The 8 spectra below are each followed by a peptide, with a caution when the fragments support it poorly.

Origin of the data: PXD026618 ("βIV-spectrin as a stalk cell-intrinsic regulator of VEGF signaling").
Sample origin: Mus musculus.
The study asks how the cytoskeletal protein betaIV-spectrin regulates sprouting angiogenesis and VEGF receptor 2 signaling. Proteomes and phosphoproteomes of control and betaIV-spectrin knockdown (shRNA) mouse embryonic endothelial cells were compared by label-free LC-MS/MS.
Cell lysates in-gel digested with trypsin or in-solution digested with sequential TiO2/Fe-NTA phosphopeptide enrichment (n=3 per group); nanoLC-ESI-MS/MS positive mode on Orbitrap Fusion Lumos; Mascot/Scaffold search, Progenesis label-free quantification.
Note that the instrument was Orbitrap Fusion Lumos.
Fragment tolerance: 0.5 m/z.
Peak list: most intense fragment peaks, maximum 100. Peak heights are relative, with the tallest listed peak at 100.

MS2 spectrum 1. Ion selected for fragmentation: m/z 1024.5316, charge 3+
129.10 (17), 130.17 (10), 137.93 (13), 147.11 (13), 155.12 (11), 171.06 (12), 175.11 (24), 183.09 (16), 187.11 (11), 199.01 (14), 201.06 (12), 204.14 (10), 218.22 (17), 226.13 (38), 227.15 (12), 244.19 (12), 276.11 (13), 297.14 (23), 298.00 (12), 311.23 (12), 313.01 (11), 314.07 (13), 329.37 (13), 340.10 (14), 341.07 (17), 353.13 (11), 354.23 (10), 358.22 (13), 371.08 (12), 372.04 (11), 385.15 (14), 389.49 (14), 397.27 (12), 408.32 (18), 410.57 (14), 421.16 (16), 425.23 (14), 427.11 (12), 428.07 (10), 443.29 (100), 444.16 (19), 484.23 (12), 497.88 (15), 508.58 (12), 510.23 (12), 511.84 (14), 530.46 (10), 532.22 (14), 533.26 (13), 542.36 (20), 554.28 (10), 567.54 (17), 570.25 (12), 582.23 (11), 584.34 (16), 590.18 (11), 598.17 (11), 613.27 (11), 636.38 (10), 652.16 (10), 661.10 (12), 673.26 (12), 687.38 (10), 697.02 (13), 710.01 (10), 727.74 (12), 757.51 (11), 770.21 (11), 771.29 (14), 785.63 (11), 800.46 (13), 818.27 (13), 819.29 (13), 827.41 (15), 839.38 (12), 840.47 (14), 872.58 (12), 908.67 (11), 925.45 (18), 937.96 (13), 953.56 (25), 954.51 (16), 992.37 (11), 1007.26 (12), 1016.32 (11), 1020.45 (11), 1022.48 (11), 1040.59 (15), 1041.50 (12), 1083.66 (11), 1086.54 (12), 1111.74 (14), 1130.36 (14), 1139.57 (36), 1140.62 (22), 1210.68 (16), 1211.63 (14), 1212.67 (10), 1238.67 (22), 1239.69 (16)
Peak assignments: -
Proposed sequence: not identified
Precursor neutral mass: 3070.573 Da

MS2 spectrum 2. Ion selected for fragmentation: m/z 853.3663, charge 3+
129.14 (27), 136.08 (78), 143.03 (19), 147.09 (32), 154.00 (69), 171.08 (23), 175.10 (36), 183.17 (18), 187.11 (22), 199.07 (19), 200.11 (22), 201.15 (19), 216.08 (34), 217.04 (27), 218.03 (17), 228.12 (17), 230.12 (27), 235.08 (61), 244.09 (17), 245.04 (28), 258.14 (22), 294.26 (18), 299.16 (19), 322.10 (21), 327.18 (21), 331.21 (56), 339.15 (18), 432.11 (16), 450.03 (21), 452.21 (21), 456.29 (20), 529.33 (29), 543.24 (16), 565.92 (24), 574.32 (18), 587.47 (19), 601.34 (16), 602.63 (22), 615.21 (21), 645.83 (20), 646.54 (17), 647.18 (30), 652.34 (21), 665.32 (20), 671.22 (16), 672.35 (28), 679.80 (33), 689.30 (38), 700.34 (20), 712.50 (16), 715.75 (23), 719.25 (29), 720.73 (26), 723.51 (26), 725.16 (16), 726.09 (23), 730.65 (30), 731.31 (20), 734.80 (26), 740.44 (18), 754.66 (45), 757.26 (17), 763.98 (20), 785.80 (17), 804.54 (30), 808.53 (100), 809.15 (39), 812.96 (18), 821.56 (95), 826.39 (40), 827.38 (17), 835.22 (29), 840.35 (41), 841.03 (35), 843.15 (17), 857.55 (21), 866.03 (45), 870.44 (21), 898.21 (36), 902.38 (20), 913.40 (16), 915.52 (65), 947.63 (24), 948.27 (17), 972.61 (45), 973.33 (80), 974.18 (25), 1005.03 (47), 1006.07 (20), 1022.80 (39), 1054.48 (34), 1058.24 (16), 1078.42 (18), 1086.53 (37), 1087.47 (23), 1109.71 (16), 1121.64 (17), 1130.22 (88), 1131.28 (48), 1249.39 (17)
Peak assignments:
ion	m/z
y1+	175.10
b2+	235.08
b3+	322.10
y2+	331.21
b4-H2O+	432.11
y7++	452.21
y4-NH3+	543.24
b6-NH3+ or y10++	647.18
y5-NH3+	672.35
y5+	689.30
y6+	804.54
y14++	840.35
y15++	898.21
y16++	947.63
y17++	1005.03
y18++	1054.48
Proposed sequence: SM(+15.99)SQVDVDSGIENM(+15.99)EVDENDRR with an M+1 precursor
Assignment confidence: very strong, 99%
Intensity explained: 18%
Bond coverage: 12 of 21
Taxon: Mus musculus
Precursor neutral mass: 2557.077 Da (M+1 peak)
Order not fixed by the main ion series: S1-M2, S9-E15, E18-D20

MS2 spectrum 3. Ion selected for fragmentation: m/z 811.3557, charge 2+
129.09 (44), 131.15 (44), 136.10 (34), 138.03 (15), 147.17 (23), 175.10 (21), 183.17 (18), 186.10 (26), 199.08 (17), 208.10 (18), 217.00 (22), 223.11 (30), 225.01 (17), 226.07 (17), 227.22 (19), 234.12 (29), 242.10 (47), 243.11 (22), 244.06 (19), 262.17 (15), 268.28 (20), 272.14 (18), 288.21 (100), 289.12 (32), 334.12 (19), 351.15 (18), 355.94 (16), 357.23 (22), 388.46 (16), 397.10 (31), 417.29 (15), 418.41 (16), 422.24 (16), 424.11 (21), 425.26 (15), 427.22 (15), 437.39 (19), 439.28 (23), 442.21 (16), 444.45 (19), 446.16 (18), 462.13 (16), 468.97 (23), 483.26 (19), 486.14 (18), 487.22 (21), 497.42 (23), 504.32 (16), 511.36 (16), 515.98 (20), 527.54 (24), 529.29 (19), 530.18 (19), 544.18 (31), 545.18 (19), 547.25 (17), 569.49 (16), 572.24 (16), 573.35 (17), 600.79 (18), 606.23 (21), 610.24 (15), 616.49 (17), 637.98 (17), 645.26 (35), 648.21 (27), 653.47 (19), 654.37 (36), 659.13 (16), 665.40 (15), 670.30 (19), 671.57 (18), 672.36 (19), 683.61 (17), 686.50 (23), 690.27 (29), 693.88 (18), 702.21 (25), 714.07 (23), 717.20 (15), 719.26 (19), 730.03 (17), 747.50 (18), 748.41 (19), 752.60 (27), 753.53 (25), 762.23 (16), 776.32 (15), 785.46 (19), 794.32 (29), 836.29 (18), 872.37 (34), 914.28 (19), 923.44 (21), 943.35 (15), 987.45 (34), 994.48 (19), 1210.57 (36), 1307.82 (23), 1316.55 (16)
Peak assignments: -
Proposed sequence: none found
Precursor neutral mass: 1620.697 Da

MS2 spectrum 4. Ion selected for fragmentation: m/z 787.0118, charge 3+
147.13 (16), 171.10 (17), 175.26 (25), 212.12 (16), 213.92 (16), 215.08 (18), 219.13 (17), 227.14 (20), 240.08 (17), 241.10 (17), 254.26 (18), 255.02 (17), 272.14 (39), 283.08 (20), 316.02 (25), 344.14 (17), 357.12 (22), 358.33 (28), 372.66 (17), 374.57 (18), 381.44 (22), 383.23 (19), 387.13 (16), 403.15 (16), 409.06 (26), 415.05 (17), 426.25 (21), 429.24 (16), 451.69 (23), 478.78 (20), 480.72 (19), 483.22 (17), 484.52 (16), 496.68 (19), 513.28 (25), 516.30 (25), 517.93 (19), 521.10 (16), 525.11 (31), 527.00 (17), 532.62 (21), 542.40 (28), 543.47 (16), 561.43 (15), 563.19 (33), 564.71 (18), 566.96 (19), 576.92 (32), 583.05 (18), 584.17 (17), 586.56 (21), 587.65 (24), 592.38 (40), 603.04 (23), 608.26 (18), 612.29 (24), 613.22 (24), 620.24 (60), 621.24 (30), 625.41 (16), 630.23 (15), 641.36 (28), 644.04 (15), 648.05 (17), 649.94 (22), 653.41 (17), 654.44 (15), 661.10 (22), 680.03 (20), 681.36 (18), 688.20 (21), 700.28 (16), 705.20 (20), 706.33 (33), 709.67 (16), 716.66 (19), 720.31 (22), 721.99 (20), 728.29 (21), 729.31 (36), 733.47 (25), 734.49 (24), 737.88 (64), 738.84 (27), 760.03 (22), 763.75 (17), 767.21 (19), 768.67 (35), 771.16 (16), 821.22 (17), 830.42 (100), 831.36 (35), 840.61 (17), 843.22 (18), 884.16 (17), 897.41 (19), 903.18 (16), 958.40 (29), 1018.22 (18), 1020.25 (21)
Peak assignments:
ion	m/z
y1+	175.26
y2+	272.14
a2+	283.08
y3+	409.06
y5+	620.24
y5+ M+1	621.24
y6+	733.47
y7+	830.42
y7+ M+1	831.36
y8+	958.40
b9+	1018.22
Proposed sequence: M(+15.99)YSPS(+79.97)PSDGPASQQPLPNHPR
Assignment confidence: weak, 45%
Runners-up: M(+15.99)YS(+79.97)PSPSDGPASQQPLPNHPR (very weak, 20%); M(+15.99)YSPSPS(+79.97)DGPASQQPLPNHPR (very weak, 10%); M(+15.99)YSPSPSDGPAS(+79.97)QQPLPNHPR (very weak, 10%)
The site of the modification is ambiguous.
Taxon: Mus musculus
Precursor neutral mass: 2358.014 Da

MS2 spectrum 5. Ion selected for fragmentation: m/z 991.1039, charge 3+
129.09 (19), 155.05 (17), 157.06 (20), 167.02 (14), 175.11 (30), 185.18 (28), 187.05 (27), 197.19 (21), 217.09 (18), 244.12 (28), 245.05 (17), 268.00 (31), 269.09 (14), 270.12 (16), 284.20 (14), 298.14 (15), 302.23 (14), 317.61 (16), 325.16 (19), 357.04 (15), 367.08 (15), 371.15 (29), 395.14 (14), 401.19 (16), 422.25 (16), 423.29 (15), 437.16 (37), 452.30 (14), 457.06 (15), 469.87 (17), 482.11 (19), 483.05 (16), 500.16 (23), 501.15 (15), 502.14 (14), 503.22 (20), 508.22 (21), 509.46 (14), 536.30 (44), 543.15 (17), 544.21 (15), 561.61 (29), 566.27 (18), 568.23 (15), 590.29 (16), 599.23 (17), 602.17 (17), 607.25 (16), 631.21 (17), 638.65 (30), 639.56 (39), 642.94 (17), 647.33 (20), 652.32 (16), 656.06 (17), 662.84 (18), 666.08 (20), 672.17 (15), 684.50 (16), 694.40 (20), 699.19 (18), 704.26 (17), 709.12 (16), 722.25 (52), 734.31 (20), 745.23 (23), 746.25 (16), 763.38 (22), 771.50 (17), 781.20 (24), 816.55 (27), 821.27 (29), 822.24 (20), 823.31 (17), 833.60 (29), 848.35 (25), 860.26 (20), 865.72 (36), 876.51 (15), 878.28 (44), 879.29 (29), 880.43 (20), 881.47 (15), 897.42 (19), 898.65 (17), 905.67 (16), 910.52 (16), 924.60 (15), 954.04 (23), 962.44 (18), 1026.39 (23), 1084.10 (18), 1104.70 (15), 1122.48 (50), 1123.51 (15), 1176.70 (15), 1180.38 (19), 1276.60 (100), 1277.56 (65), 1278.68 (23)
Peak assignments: -
Proposed sequence: none found
Precursor neutral mass: 2970.290 Da

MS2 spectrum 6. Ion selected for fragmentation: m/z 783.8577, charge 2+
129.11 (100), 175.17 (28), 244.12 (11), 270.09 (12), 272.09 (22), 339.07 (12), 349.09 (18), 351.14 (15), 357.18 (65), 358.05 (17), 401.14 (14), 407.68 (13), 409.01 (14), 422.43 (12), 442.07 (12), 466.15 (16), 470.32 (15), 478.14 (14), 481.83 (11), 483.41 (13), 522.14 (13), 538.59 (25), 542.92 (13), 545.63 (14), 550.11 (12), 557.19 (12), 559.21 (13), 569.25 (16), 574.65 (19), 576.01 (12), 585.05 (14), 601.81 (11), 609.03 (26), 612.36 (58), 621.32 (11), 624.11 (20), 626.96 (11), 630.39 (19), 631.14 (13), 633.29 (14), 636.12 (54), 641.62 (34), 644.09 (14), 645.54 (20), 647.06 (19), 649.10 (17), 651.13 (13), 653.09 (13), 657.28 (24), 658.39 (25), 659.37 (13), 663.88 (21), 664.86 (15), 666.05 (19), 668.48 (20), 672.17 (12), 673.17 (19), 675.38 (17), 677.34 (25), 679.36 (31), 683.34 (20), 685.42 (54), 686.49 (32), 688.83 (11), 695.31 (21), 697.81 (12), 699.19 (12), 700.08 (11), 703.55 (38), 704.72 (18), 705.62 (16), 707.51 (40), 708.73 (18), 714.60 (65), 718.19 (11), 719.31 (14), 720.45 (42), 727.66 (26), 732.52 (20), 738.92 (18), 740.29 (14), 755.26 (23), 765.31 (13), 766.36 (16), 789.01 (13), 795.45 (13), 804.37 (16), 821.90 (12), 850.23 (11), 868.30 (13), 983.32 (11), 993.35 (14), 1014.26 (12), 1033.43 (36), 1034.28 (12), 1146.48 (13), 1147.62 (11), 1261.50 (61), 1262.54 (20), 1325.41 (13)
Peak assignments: -
Proposed sequence: none found
Precursor neutral mass: 1565.701 Da

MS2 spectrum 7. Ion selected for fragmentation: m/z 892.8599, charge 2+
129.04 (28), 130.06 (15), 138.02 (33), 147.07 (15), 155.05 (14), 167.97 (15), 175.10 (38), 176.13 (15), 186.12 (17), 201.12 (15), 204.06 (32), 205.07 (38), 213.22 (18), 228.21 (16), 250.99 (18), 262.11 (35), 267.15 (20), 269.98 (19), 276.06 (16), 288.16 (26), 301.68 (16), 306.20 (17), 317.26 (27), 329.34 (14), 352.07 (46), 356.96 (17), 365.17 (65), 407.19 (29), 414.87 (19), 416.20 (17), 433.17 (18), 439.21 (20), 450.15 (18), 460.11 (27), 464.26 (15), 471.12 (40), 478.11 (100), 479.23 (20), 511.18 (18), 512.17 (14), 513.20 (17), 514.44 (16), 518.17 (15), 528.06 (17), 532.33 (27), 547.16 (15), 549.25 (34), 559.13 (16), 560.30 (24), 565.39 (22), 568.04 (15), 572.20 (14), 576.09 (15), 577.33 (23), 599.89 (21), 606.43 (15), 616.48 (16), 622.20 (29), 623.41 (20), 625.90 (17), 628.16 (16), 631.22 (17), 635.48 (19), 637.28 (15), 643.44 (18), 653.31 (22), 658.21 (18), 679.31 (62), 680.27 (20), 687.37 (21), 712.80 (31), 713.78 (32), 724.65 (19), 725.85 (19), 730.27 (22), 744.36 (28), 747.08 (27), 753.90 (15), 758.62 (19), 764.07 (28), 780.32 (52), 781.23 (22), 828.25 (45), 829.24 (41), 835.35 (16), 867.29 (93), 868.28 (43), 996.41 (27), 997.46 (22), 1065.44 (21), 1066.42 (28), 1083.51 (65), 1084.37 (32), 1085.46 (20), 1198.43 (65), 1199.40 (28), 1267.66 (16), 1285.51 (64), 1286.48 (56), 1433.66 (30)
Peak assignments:
ion	m/z
y1+	175.10
b2+	205.07
y2+	262.11
b3+	352.07
y4+	478.11
y4+ M+1	479.23
y12++	599.89
y6+	622.20
y13++	643.44
y7+	679.31
y7+ M+1	680.27
y8+	780.32
y8+ M+1	781.23
y9+	867.29
y9+ M+1	868.28
y10+	996.41
y11-H2O+	1065.44
y11-NH3+	1066.42
y11+	1083.51
y11+ M+1	1084.37
y12+	1198.43
y12+ M+1	1199.40
y13+	1285.51
y13+ M+1	1286.48
Proposed sequence: FGM(+15.99)FSDSESTGGSSESR with an M+1 precursor
Assignment confidence: very strong, 99%
Intensity explained: 39%
Bond coverage: 13 of 16
Taxon: Mus musculus
Precursor neutral mass: 1783.705 Da (M+1 peak)
Order not fixed by the main ion series: F1-G2, G12-S13, S14-E15

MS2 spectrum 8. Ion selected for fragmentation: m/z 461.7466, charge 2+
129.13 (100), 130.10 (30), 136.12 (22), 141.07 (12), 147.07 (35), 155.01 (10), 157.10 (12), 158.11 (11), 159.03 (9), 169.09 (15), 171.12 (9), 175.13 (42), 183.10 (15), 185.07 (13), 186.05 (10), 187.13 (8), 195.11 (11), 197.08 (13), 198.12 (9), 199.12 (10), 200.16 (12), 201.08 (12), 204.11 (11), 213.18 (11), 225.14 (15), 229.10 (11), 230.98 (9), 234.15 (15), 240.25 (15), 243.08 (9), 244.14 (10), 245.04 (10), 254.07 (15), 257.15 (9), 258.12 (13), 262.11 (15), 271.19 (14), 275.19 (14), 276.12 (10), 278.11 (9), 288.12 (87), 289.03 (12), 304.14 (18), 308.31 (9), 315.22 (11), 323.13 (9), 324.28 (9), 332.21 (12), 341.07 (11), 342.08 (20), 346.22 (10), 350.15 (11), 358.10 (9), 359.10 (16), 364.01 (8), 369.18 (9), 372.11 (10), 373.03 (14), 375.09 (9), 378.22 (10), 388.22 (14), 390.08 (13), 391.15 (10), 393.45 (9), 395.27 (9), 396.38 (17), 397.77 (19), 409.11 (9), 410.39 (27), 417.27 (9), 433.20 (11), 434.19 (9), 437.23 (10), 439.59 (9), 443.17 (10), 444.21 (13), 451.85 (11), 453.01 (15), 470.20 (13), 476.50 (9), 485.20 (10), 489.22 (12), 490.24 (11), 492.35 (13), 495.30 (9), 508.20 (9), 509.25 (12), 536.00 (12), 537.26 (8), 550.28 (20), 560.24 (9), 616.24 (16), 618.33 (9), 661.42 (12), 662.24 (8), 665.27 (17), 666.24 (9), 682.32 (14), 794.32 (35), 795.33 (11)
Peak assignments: -
Proposed sequence: no peptide assigned
Precursor neutral mass: 921.479 Da